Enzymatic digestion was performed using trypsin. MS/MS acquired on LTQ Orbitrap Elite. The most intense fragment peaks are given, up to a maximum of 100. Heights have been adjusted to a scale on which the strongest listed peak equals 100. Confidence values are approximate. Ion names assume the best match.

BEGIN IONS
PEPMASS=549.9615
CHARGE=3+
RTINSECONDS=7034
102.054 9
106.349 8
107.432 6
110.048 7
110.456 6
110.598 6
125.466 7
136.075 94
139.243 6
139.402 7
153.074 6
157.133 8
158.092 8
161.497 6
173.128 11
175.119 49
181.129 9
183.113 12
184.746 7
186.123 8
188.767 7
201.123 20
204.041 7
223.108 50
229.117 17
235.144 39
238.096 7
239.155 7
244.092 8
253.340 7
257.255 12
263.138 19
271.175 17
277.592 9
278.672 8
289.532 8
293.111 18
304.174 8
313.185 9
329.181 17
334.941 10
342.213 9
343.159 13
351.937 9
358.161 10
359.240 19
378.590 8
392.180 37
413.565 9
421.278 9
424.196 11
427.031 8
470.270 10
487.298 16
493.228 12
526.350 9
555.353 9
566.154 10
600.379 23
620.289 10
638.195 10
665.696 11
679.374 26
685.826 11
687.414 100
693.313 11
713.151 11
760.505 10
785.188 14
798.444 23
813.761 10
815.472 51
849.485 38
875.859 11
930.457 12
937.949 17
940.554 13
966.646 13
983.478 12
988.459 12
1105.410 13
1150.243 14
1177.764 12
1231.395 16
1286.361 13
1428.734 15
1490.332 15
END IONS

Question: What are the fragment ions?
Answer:
Imm-E: 102.054
Imm-Y: 136.075
y1-NH3: 158.092
y1: 175.119
a2: 235.144
b2: 263.138
y2-NH3: 271.175
int. LQA: 313.185
int. QSL: 329.181
y3-NH3: 342.213
int. VEN: 343.159
int. EVE: 358.161
y3: 359.240
b3: 392.180
y4-NH3: 470.270
y4: 487.298
y5: 600.379
b5: 620.289
y6: 687.414
y7-NH3: 798.444
y7: 815.472

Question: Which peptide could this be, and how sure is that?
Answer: VYEVENVQSLQAIR, near certain

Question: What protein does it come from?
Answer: VWFA domain-containing protein (MGAL_10B003084, A0A8B6ELM7), residues 391 to 404 (other genes whose proteins hold it: 1).

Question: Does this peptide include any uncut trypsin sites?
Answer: Zero.

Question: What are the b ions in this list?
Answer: b2, b3 and b5.